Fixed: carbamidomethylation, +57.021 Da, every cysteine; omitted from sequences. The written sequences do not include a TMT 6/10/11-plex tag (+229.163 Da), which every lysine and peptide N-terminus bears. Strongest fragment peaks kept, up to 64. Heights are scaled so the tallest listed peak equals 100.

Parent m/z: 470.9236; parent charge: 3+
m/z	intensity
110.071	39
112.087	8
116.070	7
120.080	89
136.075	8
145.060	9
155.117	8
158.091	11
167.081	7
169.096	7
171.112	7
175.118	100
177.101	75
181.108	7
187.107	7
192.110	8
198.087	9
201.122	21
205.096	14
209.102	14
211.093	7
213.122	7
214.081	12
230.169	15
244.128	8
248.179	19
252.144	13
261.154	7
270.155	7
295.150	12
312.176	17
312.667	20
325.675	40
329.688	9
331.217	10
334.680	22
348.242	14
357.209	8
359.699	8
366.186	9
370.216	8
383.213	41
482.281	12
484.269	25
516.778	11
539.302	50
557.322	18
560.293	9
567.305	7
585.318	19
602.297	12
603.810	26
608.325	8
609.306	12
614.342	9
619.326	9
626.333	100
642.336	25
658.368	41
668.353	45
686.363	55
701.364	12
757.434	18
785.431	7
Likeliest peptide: TH(+15.99)TTVSGVAHR (fairly high)
Modified residues: oxidation on H2
Monoisotopic mass: 1409.7578 Da
Backbone bonds with an ion: 10 of 10
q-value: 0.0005
Protein match: Propionyl-CoA carboxylase beta chain, mitochondrial (Pccb, Q99MN9)
Location: 251-261
Observed mass: 1409.749 Da
Stretches of unproven order: none
Matched peaks:
- 110.071: Imm-H
- 112.087: Imm-R-NH3
- 145.060: int. SG
- 158.091: y1-NH3
- 169.096: int. VS-H2O
- 171.112: int. VA
- 175.118: y1
- 181.108: int. AH-CO
- 187.107: int. VS
- 192.110: y3^2
- 201.122: int. TV
- 209.102: int. AH
- 230.169: whole tag
- 244.128: int. VSG
- 270.155: y5^2
- 295.150: y2-NH3
- 312.176: y2
- 331.217: b1
- 334.680: b4-H2O^2
- 366.186: y3-NH3
- 383.213: y3
- 482.281: y4
- 484.269: b2
- 539.302: y5
- 557.322: a3
- 567.305: b3-H2O
- 585.318: b3
- 608.325: y6-H2O
- 609.306: y6-NH3
- 626.333: y6
- 658.368: a4
- 668.353: b4-H2O
- 686.363: b4
- 757.434: a5
- 785.431: b5

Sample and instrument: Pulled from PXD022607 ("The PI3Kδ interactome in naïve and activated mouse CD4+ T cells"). The sample was obtained from Mus musculus. Recorded for this sample: material: CD4+ T cell blasts; extract: streptavidin affinity purification; mixed: p110δ-AviTag vs control pull-down, unstimulated vs TCR-stimulated. The protease here was trypsin. The peptide ions were fragmented by HCD; the mass spectrometer was Q Exactive Plus.